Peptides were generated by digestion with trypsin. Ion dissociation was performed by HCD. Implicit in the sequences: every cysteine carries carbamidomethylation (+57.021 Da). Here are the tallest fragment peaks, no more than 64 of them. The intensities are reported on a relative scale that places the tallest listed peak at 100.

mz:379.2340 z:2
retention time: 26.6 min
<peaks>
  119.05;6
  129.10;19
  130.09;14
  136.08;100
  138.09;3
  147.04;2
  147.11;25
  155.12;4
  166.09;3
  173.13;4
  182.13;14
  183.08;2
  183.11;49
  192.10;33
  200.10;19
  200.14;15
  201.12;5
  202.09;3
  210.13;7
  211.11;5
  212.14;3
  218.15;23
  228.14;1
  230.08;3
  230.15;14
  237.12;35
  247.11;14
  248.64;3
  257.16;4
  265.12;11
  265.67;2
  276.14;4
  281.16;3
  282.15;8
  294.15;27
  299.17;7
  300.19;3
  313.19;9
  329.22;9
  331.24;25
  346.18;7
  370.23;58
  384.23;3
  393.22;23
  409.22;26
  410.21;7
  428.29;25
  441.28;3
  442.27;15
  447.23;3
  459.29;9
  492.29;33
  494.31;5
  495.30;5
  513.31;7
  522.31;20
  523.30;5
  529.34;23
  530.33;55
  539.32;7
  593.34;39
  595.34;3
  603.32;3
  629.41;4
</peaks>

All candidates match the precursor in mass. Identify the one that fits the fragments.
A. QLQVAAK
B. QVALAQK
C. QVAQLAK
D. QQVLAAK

Which one? C, QVAQLAK.

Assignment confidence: very strong
Marked peaks:
mz,ion
129.10,y1-H2O
130.09,y1-NH3
147.11,y1
200.10,internal-AQ
200.14,a2
201.12,y2-NH3
210.13,b2-H2O
211.11,b2-NH3
218.15,y2
228.14,b2
230.15,y4++
257.16,y5-NH3++
265.67,y5++
281.16,b3-H2O
282.15,b3-NH3
299.17,b3
313.19,internal-AQL
331.24,y3
370.23,prec-H2O++
384.23,internal-AQLA
409.22,b4-H2O
410.21,b4-NH3
441.28,y4-H2O
442.27,y4-NH3
459.29,y4
513.31,y5-NH3
522.31,b5-H2O
530.33,y5
593.34,b6-H2O
629.41,y6